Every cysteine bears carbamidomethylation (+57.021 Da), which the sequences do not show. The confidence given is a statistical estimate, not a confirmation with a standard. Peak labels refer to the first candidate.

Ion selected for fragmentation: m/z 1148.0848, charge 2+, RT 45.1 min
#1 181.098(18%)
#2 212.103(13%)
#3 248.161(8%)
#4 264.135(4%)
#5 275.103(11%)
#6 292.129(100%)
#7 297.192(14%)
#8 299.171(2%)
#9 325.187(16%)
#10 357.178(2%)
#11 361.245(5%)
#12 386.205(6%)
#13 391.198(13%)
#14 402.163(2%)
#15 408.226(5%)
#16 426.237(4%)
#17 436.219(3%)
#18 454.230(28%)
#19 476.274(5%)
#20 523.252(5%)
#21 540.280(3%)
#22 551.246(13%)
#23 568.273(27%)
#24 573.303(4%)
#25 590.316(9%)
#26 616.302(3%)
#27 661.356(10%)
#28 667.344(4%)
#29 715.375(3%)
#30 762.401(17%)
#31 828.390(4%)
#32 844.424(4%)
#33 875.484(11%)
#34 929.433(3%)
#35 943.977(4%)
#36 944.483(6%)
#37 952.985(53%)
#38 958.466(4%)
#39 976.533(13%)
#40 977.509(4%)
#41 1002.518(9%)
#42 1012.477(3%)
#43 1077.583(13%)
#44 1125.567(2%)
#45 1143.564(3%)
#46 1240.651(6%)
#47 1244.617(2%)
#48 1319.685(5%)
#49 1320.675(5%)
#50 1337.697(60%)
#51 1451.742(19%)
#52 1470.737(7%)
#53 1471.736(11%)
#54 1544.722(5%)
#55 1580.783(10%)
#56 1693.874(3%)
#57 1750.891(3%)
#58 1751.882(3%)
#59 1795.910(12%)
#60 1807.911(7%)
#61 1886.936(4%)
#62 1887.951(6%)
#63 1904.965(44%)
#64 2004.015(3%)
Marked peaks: int(NP) 212.10, y2+ 248.16, a2+ 264.14, b2-NH3+ 275.10, b2+ 292.13, int(QVP) 325.19, int(LEN) 357.18, y3+ 361.25, b3+ 391.20, int(TAND) 402.16, int(LENP) 454.23, y4+ 476.27, int(PGGLEN) 568.27, y5+ 590.32, y6+ 661.36, b7+ 715.38, y7+ 762.40, b8+ 844.42, y8+ 875.48, y18-H2O++ 943.98, y18-H2O++ isotope 944.48, y18++ 952.99, b9+ 958.47, y9+ 976.53, y19++ 1002.52, y10+ 1077.58, y11+ 1240.65, y12-H2O+ 1319.69, y12-NH3+ 1320.68, y12+ 1337.70, y13+ 1451.74, y14+ 1580.78, y15+ 1693.87, y16+ 1750.89, y16+ isotope 1751.88, y17+ 1807.91, y18-NH3+ 1887.95, y18+ 1904.97
Likeliest peptide: YQVPGGLENPYTTLTANDLTK (prob. 99%)
Elemental formula: C102H159N25O35 | Matched intensity: 79% | Backbone bonds with an ion: 18 of 20

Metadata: The peptides result from digestion with trypsin. Instrument used: Q Exactive HF.